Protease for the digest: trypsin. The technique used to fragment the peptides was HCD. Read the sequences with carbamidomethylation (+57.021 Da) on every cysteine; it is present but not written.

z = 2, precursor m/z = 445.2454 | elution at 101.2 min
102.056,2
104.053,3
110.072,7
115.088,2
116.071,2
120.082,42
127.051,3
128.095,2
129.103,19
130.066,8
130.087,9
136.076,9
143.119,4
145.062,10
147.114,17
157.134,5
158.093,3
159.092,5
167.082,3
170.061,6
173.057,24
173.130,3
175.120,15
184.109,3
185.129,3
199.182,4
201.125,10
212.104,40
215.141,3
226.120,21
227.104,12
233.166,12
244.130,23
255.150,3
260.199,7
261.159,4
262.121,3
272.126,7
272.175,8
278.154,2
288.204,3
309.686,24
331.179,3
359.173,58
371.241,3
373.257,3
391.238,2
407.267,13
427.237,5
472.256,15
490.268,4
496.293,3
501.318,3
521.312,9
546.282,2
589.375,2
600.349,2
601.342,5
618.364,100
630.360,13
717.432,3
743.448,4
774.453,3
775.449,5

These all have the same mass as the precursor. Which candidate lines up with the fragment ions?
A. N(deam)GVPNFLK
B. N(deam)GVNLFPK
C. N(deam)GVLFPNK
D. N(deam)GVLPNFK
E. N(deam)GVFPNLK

A, that is, N(deam)GVPNFLK.

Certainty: 99%
Identified fragments: y5 (618.364), int PNF (359.173), imm. F (120.082), int PN (212.104), b2 (173.057), y5++ (309.686), a3 (244.130), y1-H2O (129.103), y1 (147.114), int PNFL (472.256), y3 (407.267), a2 (145.062), y1-NH3 (130.087), y4 (521.312), y2 (260.199), b3 (272.126), y5-NH3 (601.342), y4++ (261.159), y7 (774.453), y6 (717.432), int NF (262.121), int PN-CO (184.109)